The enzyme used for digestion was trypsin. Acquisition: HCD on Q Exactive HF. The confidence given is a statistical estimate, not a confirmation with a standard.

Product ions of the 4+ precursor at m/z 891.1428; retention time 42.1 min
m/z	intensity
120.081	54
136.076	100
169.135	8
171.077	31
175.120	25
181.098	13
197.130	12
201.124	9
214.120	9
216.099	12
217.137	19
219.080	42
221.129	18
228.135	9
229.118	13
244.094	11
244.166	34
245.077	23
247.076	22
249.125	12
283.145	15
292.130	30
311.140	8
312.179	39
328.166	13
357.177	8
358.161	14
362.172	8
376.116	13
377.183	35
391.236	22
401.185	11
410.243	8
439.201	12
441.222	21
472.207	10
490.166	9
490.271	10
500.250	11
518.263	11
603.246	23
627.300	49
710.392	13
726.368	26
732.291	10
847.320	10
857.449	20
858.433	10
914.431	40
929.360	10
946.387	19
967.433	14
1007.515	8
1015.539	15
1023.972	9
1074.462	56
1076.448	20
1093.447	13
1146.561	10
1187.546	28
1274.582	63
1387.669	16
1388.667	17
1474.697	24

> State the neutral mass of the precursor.
3560.542 Da, obtained as 4 × (m/z − 1.00728).

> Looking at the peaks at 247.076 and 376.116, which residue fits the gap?
The residue mass of glutamate (E) is 129.043, which matches the gap of 129.040.

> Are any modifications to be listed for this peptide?
Yes. Modification entry: carbamidomethylation on C22.

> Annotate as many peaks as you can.
175.120 -> y1 +R | 312.179 -> y2 +H | 441.222 -> y3 +E | 627.300 -> y4 +W | 726.368 -> y5 +V | 914.431 -> y7 +GM | 1074.462 -> y8 +C(cam) | 1187.546 -> y9 +L | 1274.582 -> y10 +S | 1387.669 -> y11 +L | 1474.697 -> y12 +S | 967.433 -> y16++ | 1023.972 -> y17++ +I | 247.076 -> b2 +DM | 376.116 -> b3 +E | 490.166 -> b4 +N | 603.246 -> b5 +L | 732.291 -> b6 +E | 847.320 -> b7 +D | 946.387 -> b8 +V | 1093.447 -> b9 +F | 929.360 -> b8-NH3 | 219.080 -> a2 | 201.124 -> internal SL | 216.099 -> internal SQ | 228.135 -> internal NL | 229.118 -> internal ID | 244.094 -> internal EN | 245.077 -> internal ED | 283.145 -> internal FY-CO | 292.130 -> internal YQ | 311.140 -> internal FY | 357.177 -> internal ENL | 358.161 -> internal LED | 362.172 -> internal DVF | 439.201 -> internal FYQ | 472.207 -> internal NLED | 120.081 -> F immonium | 136.076 -> Y immonium | 1388.667 -> y11 isotope

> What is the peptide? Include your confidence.
DMENLEDVFYQMIDESQSLSLC(cam)GMVWEHR
Confidence: 99%

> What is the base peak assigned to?
m/z 136.076 represents Y immonium, namely the immonium ion of tyrosine.

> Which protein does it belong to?
Complement factor B (CFB, P00751), residues 457 to 485.

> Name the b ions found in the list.
b2, b3, b4, b5, b6, b7, b8 and b9.

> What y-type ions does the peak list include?
y1, y2, y3, y4, y5, y7, y8, y9, y10, y11, y12, y16 and y17.